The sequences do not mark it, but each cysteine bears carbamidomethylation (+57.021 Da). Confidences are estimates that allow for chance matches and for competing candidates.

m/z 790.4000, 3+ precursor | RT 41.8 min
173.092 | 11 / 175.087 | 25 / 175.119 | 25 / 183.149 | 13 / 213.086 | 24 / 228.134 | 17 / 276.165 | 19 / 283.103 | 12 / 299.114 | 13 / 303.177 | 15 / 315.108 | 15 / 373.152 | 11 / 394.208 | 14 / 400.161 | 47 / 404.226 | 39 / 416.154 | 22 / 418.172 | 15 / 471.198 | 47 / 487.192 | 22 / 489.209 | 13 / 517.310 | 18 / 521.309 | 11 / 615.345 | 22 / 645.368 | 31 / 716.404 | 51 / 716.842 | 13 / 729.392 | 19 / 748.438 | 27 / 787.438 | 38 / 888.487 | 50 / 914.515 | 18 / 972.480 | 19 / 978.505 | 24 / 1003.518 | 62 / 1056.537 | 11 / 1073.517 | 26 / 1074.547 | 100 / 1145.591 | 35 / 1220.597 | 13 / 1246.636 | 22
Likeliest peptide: (+42.01)-ALNEHLRSCTAADTAAQITQR
How sure: 0.90
Mods: acetylation on the N-terminus; Molecular formula: C96H161N33O35S; Theoretical neutral mass: 2368.1554 Da; Mass error: +9.6 ppm; Matched intensity: 51%; Bond coverage: 12 of 20; Measured neutral mass: 2368.178 Da; Residues whose order the peaks leave open: A1-C9
Peak identities:
1074.547: y10
1003.518: y9
716.404: y6
888.487: y8
404.226: y3
787.438: y7
1145.591: y11
645.368: y5
175.119: y1
1246.636: y12
517.310: y4
228.134: int LN
303.177: y2
1056.537: y10-18
173.092: int TA

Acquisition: Sample: Homo sapiens. Sample details: material: lung tissue; clinical group: lung squamous cell carcinoma tumor; method: label-free LC-MS/MS, Q Exactive, basic reversed-phase fractionation; fraction: bRPLC fraction 04. Fragmentation mode: HCD.